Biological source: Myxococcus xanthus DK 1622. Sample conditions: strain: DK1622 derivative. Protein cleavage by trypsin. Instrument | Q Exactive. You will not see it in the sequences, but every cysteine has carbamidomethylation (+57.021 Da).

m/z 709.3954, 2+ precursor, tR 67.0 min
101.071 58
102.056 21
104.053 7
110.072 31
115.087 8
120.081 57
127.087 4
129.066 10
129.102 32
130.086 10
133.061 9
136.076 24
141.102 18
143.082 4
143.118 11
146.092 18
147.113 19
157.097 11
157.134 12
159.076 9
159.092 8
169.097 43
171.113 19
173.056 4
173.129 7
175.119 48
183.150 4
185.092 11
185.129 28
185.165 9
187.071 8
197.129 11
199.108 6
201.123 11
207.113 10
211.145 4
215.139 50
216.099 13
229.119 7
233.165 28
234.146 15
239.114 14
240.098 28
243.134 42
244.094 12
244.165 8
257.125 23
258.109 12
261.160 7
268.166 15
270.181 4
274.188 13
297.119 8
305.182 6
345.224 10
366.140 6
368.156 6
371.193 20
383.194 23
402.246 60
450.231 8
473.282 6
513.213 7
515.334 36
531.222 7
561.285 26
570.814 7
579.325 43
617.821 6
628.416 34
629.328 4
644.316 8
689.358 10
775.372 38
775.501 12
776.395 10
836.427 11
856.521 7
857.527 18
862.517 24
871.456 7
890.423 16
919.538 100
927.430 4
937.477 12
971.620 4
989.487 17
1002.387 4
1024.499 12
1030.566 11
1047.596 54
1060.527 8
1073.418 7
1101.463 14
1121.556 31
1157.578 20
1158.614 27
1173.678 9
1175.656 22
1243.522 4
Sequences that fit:
  LEQQGSFLLGAVR | confident
PTMs: none
Molecular formula: C63H104N18O19
Theoretical neutral mass: 1416.7725 Da
Mass error: +2.6 ppm
Intensity explained: 40%
Cleavages seen: 10 of 12
Protein's organism: Myxococcus xanthus
Explained peaks: immonium Q at 101.071, immonium E at 102.056, immonium F at 120.081, y1 at 175.119, a2 at 215.139, b2 at 243.134, y2 at 274.188, y3 at 345.224, b3 at 371.193, y4 at 402.246, y5 at 515.334, y11-H2O++ at 579.325, y6 at 628.416, y8 at 862.517, y9 at 919.538, y10-NH3 at 1030.566, y10 at 1047.596, y11 at 1175.656